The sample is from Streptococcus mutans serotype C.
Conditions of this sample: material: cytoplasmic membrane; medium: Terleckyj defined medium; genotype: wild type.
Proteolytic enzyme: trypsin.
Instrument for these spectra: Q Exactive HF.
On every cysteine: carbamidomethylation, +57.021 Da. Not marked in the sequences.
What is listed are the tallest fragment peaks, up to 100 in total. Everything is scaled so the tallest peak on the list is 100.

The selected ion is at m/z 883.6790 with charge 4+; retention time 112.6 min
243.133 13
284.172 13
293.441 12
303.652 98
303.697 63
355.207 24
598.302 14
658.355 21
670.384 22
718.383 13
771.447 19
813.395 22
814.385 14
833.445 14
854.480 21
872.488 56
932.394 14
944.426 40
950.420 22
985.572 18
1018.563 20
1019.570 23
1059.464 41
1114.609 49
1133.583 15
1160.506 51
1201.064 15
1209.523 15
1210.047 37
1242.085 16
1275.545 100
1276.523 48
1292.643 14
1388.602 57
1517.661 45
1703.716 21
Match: LKEGMVLTIEPMINTGTWEIDTDMNTGWAHK, 99%
Mods: none; Error: -0.4 ppm; Intensity explained: 58%; Bonds covered: 16 of 30; Measured neutral mass: 3530.687 Da; Order taken from the database: L1-V6, P11-T17, N25-T26, G27-W28, H30-K31
Labelled peaks: 243.133: internal-IE, 284.172: y2, 355.207: y3, 598.302: y5, 658.355: b6, 771.447: b7, 813.395: y7, 854.480: b8-H2O, 872.488: b8, 944.426: y8, 985.572: b9, 1059.464: y9, 1114.609: b10, 1160.506: y10, 1209.523: y21 2+, 1275.545: y11, 1388.602: y12, 1517.661: y13, 1703.716: y14